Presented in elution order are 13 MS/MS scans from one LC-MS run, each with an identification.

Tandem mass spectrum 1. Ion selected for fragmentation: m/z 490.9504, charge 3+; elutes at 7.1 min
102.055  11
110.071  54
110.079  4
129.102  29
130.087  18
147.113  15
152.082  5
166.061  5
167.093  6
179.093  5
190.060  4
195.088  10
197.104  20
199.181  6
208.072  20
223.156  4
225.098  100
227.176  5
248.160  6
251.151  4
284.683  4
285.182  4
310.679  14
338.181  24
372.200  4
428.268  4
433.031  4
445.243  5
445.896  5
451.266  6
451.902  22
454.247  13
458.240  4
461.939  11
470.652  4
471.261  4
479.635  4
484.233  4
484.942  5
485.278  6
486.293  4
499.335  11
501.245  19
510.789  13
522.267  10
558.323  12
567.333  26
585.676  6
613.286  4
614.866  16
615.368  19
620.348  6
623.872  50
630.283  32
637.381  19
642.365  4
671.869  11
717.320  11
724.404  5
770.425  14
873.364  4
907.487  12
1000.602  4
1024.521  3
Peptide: SHLIIHQRTHTK (high, 99%)
Mods: none | Elemental formula: C64H107N23O17 | Calculated monoisotopic mass: 1469.8215 Da | Bond coverage: 9 of 11
Identified fragments: 110.071: H immonium; 129.102: y1-H2O; 130.087: y1-NH3; 147.113: y1; 197.104: a2; 199.181: int LI-CO; 223.156: int HL-CO; 225.098: b2; 227.176: int LI; 248.160: y2; 251.151: int HL; 338.181: b3; 445.243: y7-H2O²⁺; 451.266: b4; 454.247: y7²⁺; 461.939: y11³⁺; 484.942: precursor-H2O³⁺; 485.278: precursor-NH3³⁺; 510.789: y8²⁺; 558.323: y9-H2O²⁺; 567.333: y9²⁺; 614.866: y10-H2O²⁺; 615.368: y10-H2O²⁺ 13C; 623.872: y10²⁺; 642.365: y5; 770.425: y6; 907.487: y7

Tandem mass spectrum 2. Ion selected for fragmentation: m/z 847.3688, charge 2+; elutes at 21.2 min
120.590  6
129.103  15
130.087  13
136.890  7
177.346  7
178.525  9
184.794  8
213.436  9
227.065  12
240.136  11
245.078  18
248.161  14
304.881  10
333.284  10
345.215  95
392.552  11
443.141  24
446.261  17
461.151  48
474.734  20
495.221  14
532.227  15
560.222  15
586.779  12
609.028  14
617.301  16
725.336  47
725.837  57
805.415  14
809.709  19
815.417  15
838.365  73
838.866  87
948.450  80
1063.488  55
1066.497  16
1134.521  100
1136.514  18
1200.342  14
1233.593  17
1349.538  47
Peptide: EDTDVADGC[Carbamidomethyl]RETPTK (high, 99%)
Mods: carbamidomethylation on C9 | Elemental formula: C66H108N20O30S | Calculated monoisotopic mass: 1692.7261 Da | Bond coverage: 8 of 14
Identified fragments: 129.103: y1-H2O; 130.087: y1-NH3; 227.065: b2-H2O; 245.078: b2; 248.161: y2; 345.215: y3; 443.141: b4-H2O; 446.261: y4; 461.151: b4; 474.734: y8²⁺; 532.227: a5; 560.222: b5; 617.301: y11²⁺; 725.336: y13²⁺; 725.837: y13²⁺ 13C; 838.365: precursor-H2O²⁺; 838.866: precursor-NH3²⁺; 948.450: y8; 1063.488: y9; 1134.521: y10; 1233.593: y11; 1349.538: b12

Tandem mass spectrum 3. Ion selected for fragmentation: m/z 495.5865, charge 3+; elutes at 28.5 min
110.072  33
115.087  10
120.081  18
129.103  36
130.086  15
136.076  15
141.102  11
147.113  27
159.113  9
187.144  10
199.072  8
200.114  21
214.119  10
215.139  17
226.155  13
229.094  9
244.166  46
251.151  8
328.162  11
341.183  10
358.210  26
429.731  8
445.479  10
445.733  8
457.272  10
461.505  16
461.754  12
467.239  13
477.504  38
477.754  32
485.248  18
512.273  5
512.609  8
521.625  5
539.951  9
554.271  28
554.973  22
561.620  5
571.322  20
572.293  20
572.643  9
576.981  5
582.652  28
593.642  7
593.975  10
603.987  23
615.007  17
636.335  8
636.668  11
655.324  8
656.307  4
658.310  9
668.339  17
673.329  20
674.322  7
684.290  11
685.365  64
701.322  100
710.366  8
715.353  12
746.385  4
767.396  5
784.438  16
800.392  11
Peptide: [Carbamyl]-RPSTSEVNNVNPK (high, 99%)
Mods: carbamylation on the N-terminus | Elemental formula: C60H101N21O23 | Calculated monoisotopic mass: 1483.7379 Da | Bond coverage: 8 of 12
Identified fragments: 129.103: y1-H2O; 130.086: y1-NH3; 147.113: y1; 200.114: b1; 214.119: int VN; 226.155: y2-H2O; 229.094: int NN; 244.166: y2; 328.162: int VNN; 341.183: y3-NH3; 358.210: y3; 467.239: b4-H2O; 485.248: b4; 554.271: b5-H2O; 571.322: y5; 668.339: y6-NH3; 673.329: a6; 684.290: b6-NH3; 685.365: y6; 701.322: b6; 784.438: y7; 800.392: b7

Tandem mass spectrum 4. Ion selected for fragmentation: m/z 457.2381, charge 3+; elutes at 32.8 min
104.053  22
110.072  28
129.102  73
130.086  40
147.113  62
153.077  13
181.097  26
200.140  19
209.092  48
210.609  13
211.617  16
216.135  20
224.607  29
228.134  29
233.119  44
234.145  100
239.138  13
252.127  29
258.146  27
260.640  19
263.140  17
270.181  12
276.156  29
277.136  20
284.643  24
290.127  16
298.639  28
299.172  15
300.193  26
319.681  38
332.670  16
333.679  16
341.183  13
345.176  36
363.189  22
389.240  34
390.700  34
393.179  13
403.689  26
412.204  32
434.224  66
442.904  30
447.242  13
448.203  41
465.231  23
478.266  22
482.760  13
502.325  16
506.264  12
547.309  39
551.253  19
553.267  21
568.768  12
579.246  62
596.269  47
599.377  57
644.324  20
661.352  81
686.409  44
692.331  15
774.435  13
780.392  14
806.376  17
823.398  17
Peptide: [Carbamyl]-HRQMINLAESK (high, 99%)
Mods: carbamylation on the N-terminus | Elemental formula: C56H96N20O18S | Calculated monoisotopic mass: 1368.6932 Da | Bond coverage: 8 of 10
Identified fragments: 104.053: M immonium; 110.072: H immonium; 129.102: y1-H2O; 130.086: y1-NH3; 147.113: y1; 153.077: a1; 200.140: int IN-CO; 216.135: y2-H2O; 224.607: b3-NH3²⁺; 228.134: int IN; 233.119: b3²⁺; 234.145: y2; 290.127: b4-NH3²⁺; 298.639: b4²⁺; 299.172: int NLA; 345.176: y3-H2O; 363.189: y3; 403.689: b6-NH3²⁺; 412.204: b6²⁺; 434.224: y4; 448.203: b3-NH3; 465.231: b3; 547.309: y5; 579.246: b4-NH3; 596.269: b4; 644.324: y6-NH3; 661.352: y6; 692.331: b5-NH3; 774.435: y7; 806.376: b6-NH3; 823.398: b6

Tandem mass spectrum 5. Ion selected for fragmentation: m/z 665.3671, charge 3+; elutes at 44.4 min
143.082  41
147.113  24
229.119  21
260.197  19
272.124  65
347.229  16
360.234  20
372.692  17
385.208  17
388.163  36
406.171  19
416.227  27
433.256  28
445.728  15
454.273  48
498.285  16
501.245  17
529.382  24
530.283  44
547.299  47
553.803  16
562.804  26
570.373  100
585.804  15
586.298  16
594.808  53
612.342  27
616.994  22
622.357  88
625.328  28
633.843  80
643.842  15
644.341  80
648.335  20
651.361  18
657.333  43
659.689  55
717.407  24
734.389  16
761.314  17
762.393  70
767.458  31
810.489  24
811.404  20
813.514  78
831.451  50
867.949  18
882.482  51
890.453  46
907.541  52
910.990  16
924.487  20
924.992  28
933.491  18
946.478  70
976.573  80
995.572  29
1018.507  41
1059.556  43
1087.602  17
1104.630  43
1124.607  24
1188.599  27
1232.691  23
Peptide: RYLNSQQQYFHRLLK (fairly high, 90%)
Mods: none | Elemental formula: C91H140N28O23 | Calculated monoisotopic mass: 1993.0646 Da | Bond coverage: 10 of 14
Identified fragments: 147.113: y1; 260.197: y2; 372.692: b6-H2O²⁺; 416.227: b3-NH3; 433.256: b3; 445.728: b7²⁺; 501.245: b8-NH3²⁺; 529.382: y4; 547.299: b4; 659.689: precursor-NH3³⁺; 762.393: b6; 811.404: b12²⁺; 813.514: y6; 867.949: b13²⁺; 890.453: b7; 924.487: b14²⁺; 924.992: b14²⁺ 13C; 976.573: y7; 1018.507: b8; 1087.602: y8-NH3; 1104.630: y8; 1232.691: y9

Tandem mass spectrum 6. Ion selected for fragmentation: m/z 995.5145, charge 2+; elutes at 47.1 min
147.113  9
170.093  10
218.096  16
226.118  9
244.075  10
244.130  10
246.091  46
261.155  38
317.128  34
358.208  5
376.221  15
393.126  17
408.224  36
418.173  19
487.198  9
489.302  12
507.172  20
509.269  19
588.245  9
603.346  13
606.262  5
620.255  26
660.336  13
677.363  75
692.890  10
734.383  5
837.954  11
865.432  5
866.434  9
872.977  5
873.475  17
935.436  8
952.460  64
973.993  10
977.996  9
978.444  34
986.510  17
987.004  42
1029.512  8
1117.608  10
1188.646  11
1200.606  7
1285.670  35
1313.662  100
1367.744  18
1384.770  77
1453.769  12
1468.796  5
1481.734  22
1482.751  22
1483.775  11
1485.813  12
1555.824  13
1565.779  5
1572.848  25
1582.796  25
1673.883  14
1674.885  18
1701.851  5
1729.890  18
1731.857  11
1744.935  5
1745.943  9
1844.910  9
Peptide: NMATSTPVARGGGLPATFNK (high, 99%)
Mods: none | Elemental formula: C85H140N26O27S | Calculated monoisotopic mass: 1989.0102 Da | Bond coverage: 13 of 19
Identified fragments: 147.113: y1; 218.096: a2; 244.130: y2-NH3; 246.091: b2; 261.155: y2; 317.128: b3; 408.224: y3; 418.173: b4; 487.198: b5-H2O; 509.269: y4; 588.245: b6-H2O; 606.262: b6; 660.336: y6-NH3; 677.363: y6; 692.890: y14²⁺; 865.432: b18²⁺; 872.977: y18²⁺; 986.510: precursor-H2O²⁺; 987.004: precursor-NH3²⁺; 1029.512: b10; 1117.608: y11; 1188.646: y12; 1285.670: a14; 1313.662: b14; 1367.744: y14-NH3; 1384.770: y14; 1468.796: y15-NH3; 1481.734: b16; 1485.813: y15; 1555.824: y16-NH3; 1565.779: b17-NH3; 1572.848: y16; 1582.796: b17; 1673.883: y17; 1674.885: y17 13C; 1729.890: b18; 1744.935: y18; 1745.943: y18 13C

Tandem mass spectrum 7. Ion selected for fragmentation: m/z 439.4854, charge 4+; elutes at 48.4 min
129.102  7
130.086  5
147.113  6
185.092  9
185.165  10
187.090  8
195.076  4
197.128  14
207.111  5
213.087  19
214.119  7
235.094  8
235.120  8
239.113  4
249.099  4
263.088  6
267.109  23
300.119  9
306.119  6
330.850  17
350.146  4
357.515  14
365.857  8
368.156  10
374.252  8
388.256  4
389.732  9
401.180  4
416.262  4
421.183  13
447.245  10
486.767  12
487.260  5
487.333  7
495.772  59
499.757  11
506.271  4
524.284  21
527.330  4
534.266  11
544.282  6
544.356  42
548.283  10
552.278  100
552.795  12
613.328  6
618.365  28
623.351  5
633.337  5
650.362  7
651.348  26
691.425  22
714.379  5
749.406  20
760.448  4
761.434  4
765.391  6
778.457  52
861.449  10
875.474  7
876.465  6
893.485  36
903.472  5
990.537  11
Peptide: HETALVNPDSFGIRAK (high, 99%)
Mods: none | Elemental formula: C77H123N23O24 | Calculated monoisotopic mass: 1753.9111 Da | Bond coverage: 12 of 15
Identified fragments: 129.102: y1-H2O; 130.086: y1-NH3; 147.113: y1; 185.092: int PD-CO; 213.087: int PD; 214.119: int VN; 239.113: a2; 249.099: b2-H2O; 267.109: b2; 300.119: int PDS; 330.850: y9³⁺; 350.146: b3-H2O; 368.156: b3; 374.252: y3; 389.732: y7²⁺; 421.183: b4-H2O; 447.245: y8²⁺; 486.767: y9-H2O²⁺; 487.260: y9-NH3²⁺; 487.333: y4; 495.772: y9²⁺; 524.284: a5; 527.330: y5-NH3; 534.266: b5-H2O; 544.282: y10-NH3²⁺; 544.356: y5; 552.278: b5; 552.795: y10²⁺; 623.351: a6; 633.337: b6-H2O; 650.362: y12-NH3²⁺; 651.348: b6; 691.425: y6; 760.448: y7-H2O; 761.434: y7-NH3; 765.391: b7; 778.457: y7; 875.474: y8-H2O; 876.465: y8-NH3; 893.485: y8; 990.537: y9

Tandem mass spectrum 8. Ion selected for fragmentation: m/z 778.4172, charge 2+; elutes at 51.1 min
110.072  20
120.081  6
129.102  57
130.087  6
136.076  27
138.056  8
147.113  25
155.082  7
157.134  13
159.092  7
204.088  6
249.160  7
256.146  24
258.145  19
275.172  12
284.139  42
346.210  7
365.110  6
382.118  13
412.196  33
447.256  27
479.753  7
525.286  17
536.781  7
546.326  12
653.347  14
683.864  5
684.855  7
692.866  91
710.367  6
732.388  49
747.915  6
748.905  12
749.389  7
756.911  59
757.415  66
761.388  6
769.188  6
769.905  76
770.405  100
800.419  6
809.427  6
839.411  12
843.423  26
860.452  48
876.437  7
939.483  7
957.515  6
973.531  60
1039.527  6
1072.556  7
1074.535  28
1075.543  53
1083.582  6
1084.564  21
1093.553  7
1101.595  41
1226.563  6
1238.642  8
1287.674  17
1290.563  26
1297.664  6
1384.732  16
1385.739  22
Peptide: [Carbamyl]-KPWQLQGEVTAQK (high, 98%)
Mods: carbamylation on the N-terminus | Elemental formula: C69H110N20O21 | Calculated monoisotopic mass: 1554.8154 Da | Bond coverage: 11 of 12
Identified fragments: 129.102: y1-H2O; 130.087: y1-NH3; 147.113: y1; 159.092: W immonium; 256.146: int PW-CO; 258.145: y2-NH3; 275.172: y2; 284.139: int PW; 346.210: y3; 412.196: int PWQ; 447.256: y4; 525.286: int PWQL; 546.326: y5; 653.347: int PWQLQ; 683.864: y12-H2O²⁺; 692.866: y12²⁺; 710.367: int PWQLQG; 732.388: y7; 769.905: precursor-NH3²⁺; 770.405: precursor-NH3²⁺ 13C; 843.423: y8-NH3; 860.452: y8; 973.531: y9; 1083.582: y10-H2O; 1084.564: y10-NH3; 1101.595: y10; 1287.674: y11; 1384.732: y12; 1385.739: y12 13C

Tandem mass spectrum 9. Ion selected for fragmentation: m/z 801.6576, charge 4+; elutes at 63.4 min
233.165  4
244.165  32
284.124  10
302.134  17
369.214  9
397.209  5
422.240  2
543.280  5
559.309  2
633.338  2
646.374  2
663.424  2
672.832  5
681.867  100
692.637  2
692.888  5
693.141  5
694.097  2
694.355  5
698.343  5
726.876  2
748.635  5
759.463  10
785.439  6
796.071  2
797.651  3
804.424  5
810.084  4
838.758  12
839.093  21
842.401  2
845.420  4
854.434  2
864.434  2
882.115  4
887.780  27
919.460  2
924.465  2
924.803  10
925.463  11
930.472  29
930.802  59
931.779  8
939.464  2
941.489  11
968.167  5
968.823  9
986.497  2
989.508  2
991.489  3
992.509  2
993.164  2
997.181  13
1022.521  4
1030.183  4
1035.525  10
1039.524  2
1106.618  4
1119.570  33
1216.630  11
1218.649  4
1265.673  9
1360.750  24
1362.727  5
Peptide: VDSIQFSNTSNRFVSGSRDGTARIWQFK (fairly high, 90%)
Mods: none | Elemental formula: C140H215N43O44 | Calculated monoisotopic mass: 3202.5908 Da | Bond coverage: 9 of 27
Identified fragments: 284.124: b3-H2O; 302.134: b3; 397.209: b4-H2O; 422.240: y3; 543.280: b5; 838.758: y22³⁺; 839.093: y22³⁺ 13C; 854.434: y15²⁺; 887.780: y23³⁺; 919.460: y16-NH3²⁺; 930.472: y24³⁺; 930.802: y24³⁺ 13C; 968.167: y25³⁺; 997.181: y26³⁺; 1035.525: y27³⁺; 1106.618: y9

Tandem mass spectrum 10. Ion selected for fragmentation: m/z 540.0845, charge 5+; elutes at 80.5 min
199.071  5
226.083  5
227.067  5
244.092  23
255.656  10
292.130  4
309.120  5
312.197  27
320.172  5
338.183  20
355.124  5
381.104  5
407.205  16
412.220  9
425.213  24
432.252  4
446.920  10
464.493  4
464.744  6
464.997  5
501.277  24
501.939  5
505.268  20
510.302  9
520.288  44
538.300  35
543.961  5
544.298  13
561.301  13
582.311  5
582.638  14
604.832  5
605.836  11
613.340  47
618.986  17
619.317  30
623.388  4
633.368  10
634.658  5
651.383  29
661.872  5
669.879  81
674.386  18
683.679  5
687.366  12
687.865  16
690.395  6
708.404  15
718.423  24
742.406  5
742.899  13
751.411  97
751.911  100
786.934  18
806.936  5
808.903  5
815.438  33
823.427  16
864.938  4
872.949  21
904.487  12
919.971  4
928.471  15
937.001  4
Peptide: SLHSLLGDQDGAYLFRTFLEREK isolated at M+1 (fairly high, 90%)
Mods: none | Elemental formula: C121H187N33O37 | Calculated monoisotopic mass: 2694.3766 Da | Bond coverage: 15 of 22
Identified fragments: 244.092: int DQ; 292.130: int GAY; 320.172: b3-H2O; 338.183: b3; 407.205: b4-H2O; 412.220: b8²⁺; 425.213: b4; 432.252: y3; 446.920: y10³⁺; 501.277: y11³⁺; 510.302: a5; 520.288: b5-H2O; 538.300: b5; 543.961: y13³⁺; 544.298: y13³⁺ 13C; 561.301: y4; 582.311: y14³⁺; 604.832: y9-NH3²⁺; 613.340: y9²⁺; 623.388: a6; 633.368: b6-H2O; 651.383: b6; 669.879: y10²⁺; 674.386: y5; 690.395: b7-H2O; 708.404: b7; 742.406: y11-H2O²⁺; 742.899: y11-NH3²⁺; 751.411: y11²⁺; 751.911: y11²⁺ 13C; 786.934: y12²⁺; 806.936: y13-NH3²⁺; 815.438: y13²⁺; 823.427: b8; 872.949: y14²⁺; 904.487: y7-H2O; 928.471: y15-NH3²⁺; 937.001: y15²⁺

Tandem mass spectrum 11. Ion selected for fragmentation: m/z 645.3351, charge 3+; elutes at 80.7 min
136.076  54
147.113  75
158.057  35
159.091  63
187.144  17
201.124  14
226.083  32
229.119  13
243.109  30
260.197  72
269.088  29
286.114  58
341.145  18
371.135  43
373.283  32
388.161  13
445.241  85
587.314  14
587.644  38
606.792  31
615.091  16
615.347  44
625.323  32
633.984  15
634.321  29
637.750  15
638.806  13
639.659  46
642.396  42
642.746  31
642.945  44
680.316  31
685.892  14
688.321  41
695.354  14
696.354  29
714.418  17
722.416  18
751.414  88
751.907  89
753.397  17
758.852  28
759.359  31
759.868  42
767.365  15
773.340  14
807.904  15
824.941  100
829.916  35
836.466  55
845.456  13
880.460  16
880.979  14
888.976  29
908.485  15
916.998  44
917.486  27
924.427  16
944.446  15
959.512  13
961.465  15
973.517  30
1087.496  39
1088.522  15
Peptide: [Carbamyl]-NQFMQRLHNYWLLK (high, 99%)
Mods: carbamylation on the N-terminus | Elemental formula: C89H132N26O21S | Calculated monoisotopic mass: 1932.9781 Da | Bond coverage: 11 of 13
Identified fragments: 136.076: Y immonium; 147.113: y1; 158.057: b1; 159.091: W immonium; 187.144: y3²⁺; 260.197: y2; 269.088: b2-NH3; 286.114: b2; 373.283: y3; 606.792: b9²⁺; 639.659: precursor-NH3³⁺; 685.892: y10²⁺; 688.321: b10²⁺; 722.416: y5; 751.414: y11²⁺; 824.941: y12²⁺; 836.466: y6; 880.460: y13-NH3²⁺; 888.976: y13²⁺; 944.446: b7-NH3; 961.465: b7; 973.517: y7

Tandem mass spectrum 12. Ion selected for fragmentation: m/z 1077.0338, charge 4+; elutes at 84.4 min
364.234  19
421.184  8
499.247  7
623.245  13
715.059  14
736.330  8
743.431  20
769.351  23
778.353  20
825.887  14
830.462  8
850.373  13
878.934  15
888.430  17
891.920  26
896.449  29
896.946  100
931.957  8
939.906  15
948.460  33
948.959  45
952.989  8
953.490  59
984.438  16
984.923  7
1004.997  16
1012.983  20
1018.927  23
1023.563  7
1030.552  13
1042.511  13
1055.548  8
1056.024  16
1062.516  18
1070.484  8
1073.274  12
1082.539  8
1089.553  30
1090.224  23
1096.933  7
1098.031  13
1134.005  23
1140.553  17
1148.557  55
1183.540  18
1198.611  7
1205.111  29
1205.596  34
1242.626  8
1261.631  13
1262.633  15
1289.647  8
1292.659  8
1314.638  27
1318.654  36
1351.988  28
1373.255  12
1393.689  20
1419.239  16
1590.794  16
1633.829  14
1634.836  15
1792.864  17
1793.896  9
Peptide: LHLSYC[Carbamidomethyl]NHVTDQSINLLTAVGTTTRDSLTEINLSDC[Carbamidomethyl]NK isolated at M+1 (fairly high, 90%)
Mods: carbamidomethylation on C6 and carbamidomethylation on C36 | Elemental formula: C180H295N53O65S2 | Calculated monoisotopic mass: 4303.0849 Da | Bond coverage: 15 of 37
Identified fragments: 364.234: b3; 421.184: y3; 623.245: y5; 736.330: y6; 769.351: b13-H2O²⁺; 778.353: b13²⁺; 825.887: b14-H2O²⁺; 850.373: y7; 891.920: b15²⁺; 948.460: b16²⁺; 948.959: b16²⁺ 13C; 1004.997: b17²⁺; 1012.983: y18²⁺; 1062.516: y19²⁺; 1082.539: b19-NH3²⁺; 1098.031: y20²⁺; 1148.557: y21²⁺; 1205.111: y22²⁺; 1261.631: y23²⁺; 1318.654: y24²⁺; 1351.988: y36³⁺; 1590.794: y29²⁺

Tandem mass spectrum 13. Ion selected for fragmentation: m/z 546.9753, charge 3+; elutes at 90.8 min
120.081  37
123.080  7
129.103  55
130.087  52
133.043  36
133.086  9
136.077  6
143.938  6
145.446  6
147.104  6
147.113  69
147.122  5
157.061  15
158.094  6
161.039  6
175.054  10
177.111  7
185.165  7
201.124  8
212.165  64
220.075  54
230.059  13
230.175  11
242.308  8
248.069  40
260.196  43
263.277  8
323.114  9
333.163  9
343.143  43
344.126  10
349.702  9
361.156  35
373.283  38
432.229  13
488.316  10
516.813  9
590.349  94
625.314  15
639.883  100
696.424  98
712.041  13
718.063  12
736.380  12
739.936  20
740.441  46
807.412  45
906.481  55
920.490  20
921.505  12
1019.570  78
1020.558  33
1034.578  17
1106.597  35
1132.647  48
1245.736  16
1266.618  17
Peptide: C[Carbamidomethyl]SLVFQRIFDLIK (high, 99%)
Mods: carbamidomethylation on C1 | Elemental formula: C76H123N19O19S | Calculated monoisotopic mass: 1637.8963 Da | Bond coverage: 9 of 12
Identified fragments: 120.081: F immonium; 129.103: y1-H2O; 130.087: y1-NH3; 133.043: a1; 147.113: y1; 201.124: int SL; 220.075: a2; 230.059: b2-H2O; 248.069: b2; 260.196: y2; 333.163: a3; 343.143: b3-H2O; 361.156: b3; 373.283: y3; 488.316: y4; 516.813: y8²⁺; 590.349: y9²⁺; 625.314: b10-NH3²⁺; 639.883: y10²⁺; 696.424: y11²⁺; 739.936: y12²⁺; 1266.618: b10

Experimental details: Species: Homo sapiens. The study identifies SUMO-2 target proteins whose SUMOylation changes under replication stress in human cells. U2OS cells expressing His10-SUMO-2 were treated with hydroxyurea for 0, 2 or 24 hours, with parental U2OS cells as purification control, in five biological replicates; a site-specific approach mapped SUMO-2 acceptor lysines. Sample details: strain: U2OS; treatment: untreated; time: 0 h; extract: His10-SUMO-2 conjugate purification (denaturing). The peptides result from digestion with trypsin. MS/MS fragmentation: HCD.